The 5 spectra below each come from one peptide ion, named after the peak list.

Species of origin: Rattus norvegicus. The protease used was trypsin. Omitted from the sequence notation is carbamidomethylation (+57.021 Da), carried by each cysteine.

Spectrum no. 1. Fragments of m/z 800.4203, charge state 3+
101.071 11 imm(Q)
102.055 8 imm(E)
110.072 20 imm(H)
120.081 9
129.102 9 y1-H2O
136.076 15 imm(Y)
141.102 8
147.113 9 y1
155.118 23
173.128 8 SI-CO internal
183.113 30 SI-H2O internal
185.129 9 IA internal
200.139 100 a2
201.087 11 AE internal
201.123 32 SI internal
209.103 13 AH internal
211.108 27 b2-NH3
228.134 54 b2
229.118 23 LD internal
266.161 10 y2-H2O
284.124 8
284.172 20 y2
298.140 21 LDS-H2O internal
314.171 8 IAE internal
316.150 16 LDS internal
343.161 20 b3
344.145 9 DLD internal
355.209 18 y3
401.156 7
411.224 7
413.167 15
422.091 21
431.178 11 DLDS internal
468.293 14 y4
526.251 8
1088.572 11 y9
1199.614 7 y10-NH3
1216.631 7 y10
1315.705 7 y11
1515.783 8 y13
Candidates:
- NLDLDSIIAEVQSQYEIIAHK (near certain)
Calculated monoisotopic mass: 2398.2380 Da

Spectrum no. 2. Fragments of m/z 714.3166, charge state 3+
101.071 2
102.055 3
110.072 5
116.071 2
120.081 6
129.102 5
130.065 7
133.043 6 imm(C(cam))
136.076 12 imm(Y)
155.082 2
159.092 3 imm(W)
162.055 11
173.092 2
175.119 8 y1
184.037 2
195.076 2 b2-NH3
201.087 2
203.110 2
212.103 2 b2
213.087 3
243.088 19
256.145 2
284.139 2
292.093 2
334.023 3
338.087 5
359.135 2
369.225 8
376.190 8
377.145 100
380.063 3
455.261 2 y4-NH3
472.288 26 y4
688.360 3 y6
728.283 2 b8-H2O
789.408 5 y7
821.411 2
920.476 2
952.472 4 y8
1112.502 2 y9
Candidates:
- NPDSSTSGPWCYTTDPTVR (very likely)
Calculated monoisotopic mass: 2139.9167 Da

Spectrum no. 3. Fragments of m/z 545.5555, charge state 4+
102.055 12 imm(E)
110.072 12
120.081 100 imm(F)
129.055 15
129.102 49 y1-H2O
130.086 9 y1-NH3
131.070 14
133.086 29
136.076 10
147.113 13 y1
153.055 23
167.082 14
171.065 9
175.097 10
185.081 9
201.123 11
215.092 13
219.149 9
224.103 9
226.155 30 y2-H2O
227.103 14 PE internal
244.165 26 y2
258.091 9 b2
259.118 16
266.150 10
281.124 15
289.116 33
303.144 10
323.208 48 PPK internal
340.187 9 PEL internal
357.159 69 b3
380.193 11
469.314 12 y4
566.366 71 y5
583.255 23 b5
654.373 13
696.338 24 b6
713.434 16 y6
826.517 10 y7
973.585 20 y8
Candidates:
- CPVPELLGGPSVFIFPPKPK (near certain)
Calculated monoisotopic mass: 2178.1911 Da

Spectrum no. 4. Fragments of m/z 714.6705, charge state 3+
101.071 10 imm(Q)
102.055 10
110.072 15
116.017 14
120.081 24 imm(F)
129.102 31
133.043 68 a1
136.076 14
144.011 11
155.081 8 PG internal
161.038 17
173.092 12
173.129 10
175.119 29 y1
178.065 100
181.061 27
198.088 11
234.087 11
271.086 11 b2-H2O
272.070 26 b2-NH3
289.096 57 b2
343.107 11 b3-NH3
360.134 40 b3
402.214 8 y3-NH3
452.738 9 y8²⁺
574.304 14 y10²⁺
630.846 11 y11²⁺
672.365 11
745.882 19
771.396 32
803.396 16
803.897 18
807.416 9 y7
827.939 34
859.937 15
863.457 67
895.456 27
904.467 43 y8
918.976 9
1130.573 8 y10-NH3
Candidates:
- CQALDM(ox)M(ox)ISRPPGFSPFR (very likely)
Calculated monoisotopic mass: 2140.9856 Da

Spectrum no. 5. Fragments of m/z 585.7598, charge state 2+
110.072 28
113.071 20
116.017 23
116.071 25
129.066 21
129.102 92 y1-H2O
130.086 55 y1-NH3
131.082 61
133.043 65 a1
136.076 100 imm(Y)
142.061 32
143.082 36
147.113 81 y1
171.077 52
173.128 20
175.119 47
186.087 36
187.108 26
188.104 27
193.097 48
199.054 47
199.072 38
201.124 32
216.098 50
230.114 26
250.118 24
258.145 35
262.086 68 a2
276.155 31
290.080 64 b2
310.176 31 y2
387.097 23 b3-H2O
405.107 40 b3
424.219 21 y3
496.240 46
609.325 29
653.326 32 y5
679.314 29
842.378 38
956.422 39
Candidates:
- CEDITQNYK (very likely)
Calculated monoisotopic mass: 1169.5023 Da